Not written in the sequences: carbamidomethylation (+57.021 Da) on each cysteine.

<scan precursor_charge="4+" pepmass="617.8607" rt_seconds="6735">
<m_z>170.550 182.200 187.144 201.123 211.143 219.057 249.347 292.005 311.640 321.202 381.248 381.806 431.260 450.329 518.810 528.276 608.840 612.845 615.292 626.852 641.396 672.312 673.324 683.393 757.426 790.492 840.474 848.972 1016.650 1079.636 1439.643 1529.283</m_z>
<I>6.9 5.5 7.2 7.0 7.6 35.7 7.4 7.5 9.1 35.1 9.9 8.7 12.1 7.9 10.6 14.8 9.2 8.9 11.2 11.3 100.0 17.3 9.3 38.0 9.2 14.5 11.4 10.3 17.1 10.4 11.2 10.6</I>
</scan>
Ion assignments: y4 at 431.260, y6 +PI at 641.396, y6++ at 321.202, b4 at 528.276, b9++ at 518.810, b11++ +SE at 626.852, b12++ +L at 683.393, y14-H2O++ at 757.426, b15-H2O++ at 848.972, int PI at 211.143, int PIAV at 381.248
Best candidate: REIEKPIAVSELFTTLPIVQGK
Reliability: high
Other contenders: nothing close
Modified residues: none; Formula: C113H190N28O33; Monoisotopic mass: 2467.4050 Da; Share of listed intensity explained: 53%; Bonds covered: 6 of 21; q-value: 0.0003; Protein match: Ribonuclease P protein subunit p30 (Rpp30, O88796); Protein positions: 46-67; Precursor neutral mass: 2467.414 Da

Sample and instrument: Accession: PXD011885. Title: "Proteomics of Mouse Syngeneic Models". Species of origin: Mus musculus. Sample details: strain: LLCsr; tumor type: lung cancer; extract: membrane-enriched fraction. Proteins were proteolysed with trypsin. The fragmentation method was HCD, and the measurements were made on Q Exactive.